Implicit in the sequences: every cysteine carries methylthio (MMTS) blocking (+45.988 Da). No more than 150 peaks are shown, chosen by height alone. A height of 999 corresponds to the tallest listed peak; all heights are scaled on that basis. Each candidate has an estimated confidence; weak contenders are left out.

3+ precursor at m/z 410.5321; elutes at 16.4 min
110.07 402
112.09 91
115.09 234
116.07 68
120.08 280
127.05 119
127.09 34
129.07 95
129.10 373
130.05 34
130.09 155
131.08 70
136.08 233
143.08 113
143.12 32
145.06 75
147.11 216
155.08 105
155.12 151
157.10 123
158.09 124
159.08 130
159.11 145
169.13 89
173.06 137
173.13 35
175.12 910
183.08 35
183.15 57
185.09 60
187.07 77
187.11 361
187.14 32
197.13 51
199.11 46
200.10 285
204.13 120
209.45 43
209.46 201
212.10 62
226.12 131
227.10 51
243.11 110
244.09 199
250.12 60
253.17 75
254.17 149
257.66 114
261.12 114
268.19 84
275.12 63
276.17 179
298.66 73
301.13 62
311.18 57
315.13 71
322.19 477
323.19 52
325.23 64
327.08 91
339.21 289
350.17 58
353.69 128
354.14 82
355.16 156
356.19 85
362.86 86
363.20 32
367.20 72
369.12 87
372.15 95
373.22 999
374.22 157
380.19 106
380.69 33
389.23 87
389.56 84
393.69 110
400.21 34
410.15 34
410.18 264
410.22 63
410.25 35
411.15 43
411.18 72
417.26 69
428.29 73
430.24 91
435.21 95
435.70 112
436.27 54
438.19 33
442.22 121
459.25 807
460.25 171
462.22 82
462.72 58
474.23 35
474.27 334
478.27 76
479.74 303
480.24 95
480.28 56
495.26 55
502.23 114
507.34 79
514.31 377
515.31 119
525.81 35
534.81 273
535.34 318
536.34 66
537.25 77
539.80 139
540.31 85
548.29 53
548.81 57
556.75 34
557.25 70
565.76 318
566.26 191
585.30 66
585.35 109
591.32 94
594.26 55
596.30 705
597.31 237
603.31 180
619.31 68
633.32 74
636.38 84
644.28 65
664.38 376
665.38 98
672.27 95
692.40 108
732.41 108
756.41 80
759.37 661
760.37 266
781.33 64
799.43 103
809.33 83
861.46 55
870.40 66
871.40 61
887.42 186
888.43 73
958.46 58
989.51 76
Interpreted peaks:
175.12	y_1
322.19	y_2
459.25	y_3
596.30	y_4
298.66	y_4^2
759.37	y_5
380.19	y_5^2
887.42	y_6
958.46	y_7
479.74	y_7^2
537.25	y_8^2
565.76	y_9^2
157.10	b_2
158.09	y_1-17
442.22	y_3-17
870.40	y_6-17
435.70	y_6-17^2
556.75	y_9-18^2
557.25	y_9-17^2
129.10	a_2
244.09	int. GDA
315.13	int. DAQ
372.15	int. GDAQ
438.19	int. YHH
110.07	H immonium
112.09	R-17 immonium
120.08	F immonium
136.08	Y immonium
323.19	y_2 isotope
380.69	y_5^2 isotope
460.25	y_3 isotope
480.24	y_7^2 isotope
566.26	y_9^2 isotope
597.31	y_4 isotope
760.37	y_5 isotope
871.40	y_6-17 isotope
888.43	y_6 isotope
Best candidate: VGDAQYHHFR
Conf.: secure, 99%
Next best: none in contention
Modifications: none | Mass error: +0.6 ppm | Share of listed intensity explained: 39% | Bond coverage: 9 of 9 | Organism: Homo sapiens | Cleavage: one end was not made by the enzyme

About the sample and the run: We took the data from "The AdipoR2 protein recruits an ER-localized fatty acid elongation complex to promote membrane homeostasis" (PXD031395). Organisms in this study: Caenorhabditis elegans and Homo sapiens. The sample: strain: HEK293; material: cells; genotype: HA::AdipoR2 stable expression; extract: anti-HA immunoprecipitate; method: Q Exactive HF, HCD. enzyme=trypsin. Fragmentation method: HCD.